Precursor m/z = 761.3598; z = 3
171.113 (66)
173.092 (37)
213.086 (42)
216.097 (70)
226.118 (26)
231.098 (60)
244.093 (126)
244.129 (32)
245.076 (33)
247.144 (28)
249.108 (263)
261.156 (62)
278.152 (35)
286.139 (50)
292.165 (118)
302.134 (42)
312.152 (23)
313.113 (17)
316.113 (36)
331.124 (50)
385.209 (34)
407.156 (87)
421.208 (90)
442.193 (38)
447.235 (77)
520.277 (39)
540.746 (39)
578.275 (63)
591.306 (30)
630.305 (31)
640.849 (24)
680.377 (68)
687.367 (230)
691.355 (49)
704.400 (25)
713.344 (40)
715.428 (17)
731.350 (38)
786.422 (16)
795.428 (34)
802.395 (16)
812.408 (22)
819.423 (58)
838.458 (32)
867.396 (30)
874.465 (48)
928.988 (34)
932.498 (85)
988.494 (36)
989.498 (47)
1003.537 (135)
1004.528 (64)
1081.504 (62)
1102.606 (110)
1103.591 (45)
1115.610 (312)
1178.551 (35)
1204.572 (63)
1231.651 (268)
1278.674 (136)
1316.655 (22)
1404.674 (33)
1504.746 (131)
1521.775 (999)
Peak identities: 249.108 y2, 171.113 b2, 286.139 b3, 630.305 b7, 731.350 b8, 1404.674 b14, 231.098 y2-H2O, 302.134 y3-H2O, 713.344 b8-H2O, 812.408 b9-H2O
First choice: VADSGSLTVDKPFSVSQDEATE, fairly high, 90%
Modifications: none | Molecular formula: C96H152N24O40 | Precursor error: -1.0 ppm | Explained intensity: 13% | Backbone bonds with an ion: 6 of 21 | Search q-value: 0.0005 | Taxon: Nematostella vectensis | Measured neutral mass: 2281.058 Da

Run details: Origin (species): Nematostella vectensis. Digestion of the proteins employed trypsin. Instrument for these spectra: Q Exactive. Charge deconvolution was applied to those fragments whose charge was readable.